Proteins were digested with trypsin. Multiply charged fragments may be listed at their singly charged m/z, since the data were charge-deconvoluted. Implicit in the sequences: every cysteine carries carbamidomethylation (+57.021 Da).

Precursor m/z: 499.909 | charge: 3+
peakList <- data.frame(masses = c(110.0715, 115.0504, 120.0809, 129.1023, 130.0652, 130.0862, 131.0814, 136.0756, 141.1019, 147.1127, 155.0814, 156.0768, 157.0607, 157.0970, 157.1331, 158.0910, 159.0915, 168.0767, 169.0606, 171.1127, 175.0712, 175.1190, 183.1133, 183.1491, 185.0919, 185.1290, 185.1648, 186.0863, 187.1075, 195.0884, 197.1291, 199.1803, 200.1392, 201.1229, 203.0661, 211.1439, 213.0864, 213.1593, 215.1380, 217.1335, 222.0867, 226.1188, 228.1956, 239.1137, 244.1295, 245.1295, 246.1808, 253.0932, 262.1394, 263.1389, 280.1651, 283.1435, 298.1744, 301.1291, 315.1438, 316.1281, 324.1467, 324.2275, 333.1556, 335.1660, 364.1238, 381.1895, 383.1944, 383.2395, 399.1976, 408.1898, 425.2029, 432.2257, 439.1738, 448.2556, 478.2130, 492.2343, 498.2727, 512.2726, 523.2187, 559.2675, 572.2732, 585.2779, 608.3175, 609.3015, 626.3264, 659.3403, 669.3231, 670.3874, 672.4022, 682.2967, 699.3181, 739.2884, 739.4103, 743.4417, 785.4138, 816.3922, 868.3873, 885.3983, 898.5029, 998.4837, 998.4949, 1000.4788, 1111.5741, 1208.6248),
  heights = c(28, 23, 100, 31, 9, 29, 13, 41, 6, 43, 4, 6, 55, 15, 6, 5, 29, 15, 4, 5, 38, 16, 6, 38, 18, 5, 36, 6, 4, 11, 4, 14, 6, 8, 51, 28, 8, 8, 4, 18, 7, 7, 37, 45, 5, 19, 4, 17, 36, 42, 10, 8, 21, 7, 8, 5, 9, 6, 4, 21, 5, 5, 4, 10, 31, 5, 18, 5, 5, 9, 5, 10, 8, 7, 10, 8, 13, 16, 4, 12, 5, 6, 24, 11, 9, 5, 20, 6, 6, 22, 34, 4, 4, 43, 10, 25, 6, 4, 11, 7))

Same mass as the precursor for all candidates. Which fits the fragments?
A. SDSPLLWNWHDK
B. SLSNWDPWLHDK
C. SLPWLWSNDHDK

Which one? A, SDSPLLWNWHDK. How many b and y ions does each candidate match? 10 for A, 5 for B and 5 for C.

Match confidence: 99%
Interpreted peaks:
y(1)+	147.1127
y(2)+	262.1394
y(3)+	399.1976
y(4)+	585.2779
y(5)+	699.3181
y(6)+	885.3983
y(7)+	998.4837
y(8)+	1111.5741
y(9)+	1208.6248
b(2)+	203.0661
y(1)-H2O+	129.1023
y(1)-NH3+	130.0862
y(2)-H2O+	244.1295
y(3)-H2O+	381.1895
y(5)-NH3+	682.2967
a(2)+	175.0712
int. SPL-H2O	280.1651
int. SPL	298.1744
int. PLL	324.2275
int. WHD	439.1738
imm. H	110.0715
imm. W	159.0915